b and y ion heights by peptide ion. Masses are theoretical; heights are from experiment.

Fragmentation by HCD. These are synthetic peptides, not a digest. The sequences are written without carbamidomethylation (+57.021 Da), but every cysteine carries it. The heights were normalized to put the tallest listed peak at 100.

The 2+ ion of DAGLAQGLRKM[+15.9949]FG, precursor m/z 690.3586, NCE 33
mz=187.071 int=24 = b2
mz=223.108 int=5 = y2
mz=244.093 int=100 = b3
mz=357.177 int=32 = b4
mz=370.143 int=5 = y3
mz=412.726 int=1 = y7 2+
mz=428.214 int=15 = b5
mz=441.743 int=1 = b9 2+
mz=476.755 int=5 = y8 2+
mz=498.238 int=4 = y4
mz=505.791 int=1 = b10 2+
mz=512.274 int=18 = y9 2+
mz=556.273 int=2 = b6
mz=568.816 int=8 = y10 2+
mz=579.308 int=6 = b11 2+
mz=597.327 int=17 = y11 2+
mz=613.294 int=2 = b7
mz=632.845 int=13 = y12 2+
mz=652.843 int=2 = b12 2+
mz=654.339 int=7 = y5
mz=726.378 int=1 = b8
mz=767.423 int=4 = y6
mz=824.445 int=23 = y7
mz=882.479 int=3 = b9
mz=952.503 int=17 = y8
mz=1010.574 int=7 = b10
mz=1023.540 int=23 = y9
mz=1136.625 int=1 = y10
mz=1193.646 int=2 = y11

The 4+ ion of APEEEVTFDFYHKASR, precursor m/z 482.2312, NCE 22
mz=169.097 int=2 = b2
mz=231.145 int=1 = y4 2+
mz=298.140 int=1 = b3
mz=299.675 int=1 = y5 2+
mz=333.188 int=1 = y3
mz=341.838 int=3 = y8 3+
mz=381.206 int=3 = y6 2+
mz=390.861 int=16 = y9 3+
mz=424.544 int=25 = y10 3+
mz=427.182 int=3 = b4
mz=454.741 int=14 = y7 2+
mz=457.567 int=3 = y11 3+
mz=461.283 int=1 = y4
mz=512.254 int=57 = y8 2+
mz=556.225 int=42 = b5
mz=585.788 int=100 = y9 2+
mz=598.342 int=3 = y5
mz=618.960 int=9 = y15 3+
mz=636.312 int=73 = y10 2+
mz=655.293 int=33 = b6
mz=685.846 int=3 = y11 2+
mz=756.341 int=9 = b7
mz=761.405 int=1 = y6
mz=1023.501 int=1 = y8

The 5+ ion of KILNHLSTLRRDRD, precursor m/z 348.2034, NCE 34
mz=134.045 int=10 = y1
mz=242.186 int=4 = b2
mz=281.141 int=3 = y4 2+
mz=290.146 int=100 = y2
mz=311.174 int=2 = y7 3+
mz=340.184 int=37 = y8 3+
mz=355.270 int=4 = b3
mz=377.879 int=76 = y9 3+
mz=405.173 int=46 = y3
mz=423.565 int=28 = y10 3+
mz=461.580 int=26 = y11 3+
mz=466.257 int=4 = y7 2+
mz=499.274 int=22 = y12 3+
mz=509.773 int=20 = y8 2+
mz=566.315 int=17 = y9 2+
mz=634.845 int=3 = y10 2+